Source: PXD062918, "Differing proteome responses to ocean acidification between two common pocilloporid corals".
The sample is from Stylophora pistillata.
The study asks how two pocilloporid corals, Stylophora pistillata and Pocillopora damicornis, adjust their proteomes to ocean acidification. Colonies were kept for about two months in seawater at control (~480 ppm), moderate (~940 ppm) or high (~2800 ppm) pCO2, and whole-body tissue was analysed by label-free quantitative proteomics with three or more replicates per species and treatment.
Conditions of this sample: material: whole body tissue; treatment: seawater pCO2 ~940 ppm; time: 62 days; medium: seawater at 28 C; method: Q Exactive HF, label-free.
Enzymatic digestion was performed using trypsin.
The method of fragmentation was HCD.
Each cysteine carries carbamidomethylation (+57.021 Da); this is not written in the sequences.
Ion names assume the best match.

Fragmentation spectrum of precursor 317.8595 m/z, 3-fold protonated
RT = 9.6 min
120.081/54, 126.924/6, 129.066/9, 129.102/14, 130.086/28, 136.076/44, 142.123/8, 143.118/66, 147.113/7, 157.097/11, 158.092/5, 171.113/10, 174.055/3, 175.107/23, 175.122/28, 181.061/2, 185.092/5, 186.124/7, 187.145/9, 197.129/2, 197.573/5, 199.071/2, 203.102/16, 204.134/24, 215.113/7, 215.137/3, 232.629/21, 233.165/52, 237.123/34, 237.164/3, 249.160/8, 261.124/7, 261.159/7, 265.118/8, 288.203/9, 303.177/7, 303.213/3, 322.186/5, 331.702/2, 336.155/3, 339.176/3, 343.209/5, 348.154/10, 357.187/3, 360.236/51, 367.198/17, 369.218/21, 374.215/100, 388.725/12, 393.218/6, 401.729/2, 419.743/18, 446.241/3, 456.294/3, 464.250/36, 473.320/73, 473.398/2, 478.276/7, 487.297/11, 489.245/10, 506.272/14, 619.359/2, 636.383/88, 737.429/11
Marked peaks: 303.213 y2; 360.236 y3; 473.320 y4; 237.164 y4^2; 636.383 y5; 737.429 y6; 369.218 y6^2; 419.743 y7^2; 215.137 b2; 158.092 y1-NH3; 343.209 y3-NH3; 456.294 y4-NH3; 619.359 y5-NH3; 197.129 b2-H2O; 187.145 a2; 136.076 Y immonium
Candidate peptides:
#1 ITTYLGKR (prob. 0.99)
Intensity explained: 32%
Protein: Beta-arrestin-1 (ARRB1, A0A2B4S5Y6)
Location: 23-30
Measured neutral mass: 950.557 Da
Residues whose order the peaks leave open: K7-R8